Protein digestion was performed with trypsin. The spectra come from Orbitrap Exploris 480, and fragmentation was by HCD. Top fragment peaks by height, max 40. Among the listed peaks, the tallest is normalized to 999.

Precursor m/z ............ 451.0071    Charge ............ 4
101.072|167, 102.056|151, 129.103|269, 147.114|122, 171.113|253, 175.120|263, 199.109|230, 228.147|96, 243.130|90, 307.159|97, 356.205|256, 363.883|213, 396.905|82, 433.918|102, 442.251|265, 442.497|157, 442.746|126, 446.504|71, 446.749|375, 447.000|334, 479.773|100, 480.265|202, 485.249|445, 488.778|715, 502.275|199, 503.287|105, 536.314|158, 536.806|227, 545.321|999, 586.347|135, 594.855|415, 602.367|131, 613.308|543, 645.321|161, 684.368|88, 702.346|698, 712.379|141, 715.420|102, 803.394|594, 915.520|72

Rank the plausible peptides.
{"RAQEQVLSARPYARR": "very high, 99%"}

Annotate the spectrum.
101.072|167 Q immonium, 102.056|151 E immonium, 129.103|269 ?, 147.114|122 ?, 171.113|253 ?, 175.120|263 y1, 199.109|230 ?, 228.147|96 b2, 243.130|90 b4 2+, 307.159|97 b5 2+, 356.205|256 b3, 363.883|213 y9 3+, 396.905|82 y10 3+, 433.918|102 ?, 442.251|265 ?, 442.497|157 ?, 442.746|126 ?, 446.504|71 p-H2O 4+, 446.749|375 p-NH3 4+, 447.000|334 p-NH3 4+ M+1, 479.773|100 y8-H2O 2+, 480.265|202 y8-NH3 2+, 485.249|445 b4, 488.778|715 y8 2+, 502.275|199 ?, 503.287|105 ?, 536.314|158 y9-H2O 2+, 536.806|227 y9-NH3 2+, 545.321|999 y9 2+, 586.347|135 y10-NH3 2+, 594.855|415 y10 2+, 602.367|131 ?, 613.308|543 b5, 645.321|161 ?, 684.368|88 ?, 702.346|698 ?, 712.379|141 b6, 715.420|102 ?, 803.394|594 ?, 915.520|72 ?

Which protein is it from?
ATP synthase gamma chain (atpG, A0A1M6HNZ6, Desulfofundulus thermosubterraneus), residues 34 to 48.

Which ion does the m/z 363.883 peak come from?
The peak at m/z 363.883 belongs to y9 3+, i.e. the last 9 residues (LSARPYARR), charge 3+.

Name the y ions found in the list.
y1, y8, y9 and y10.

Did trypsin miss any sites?
Total missed: 2 (after R1 and R14).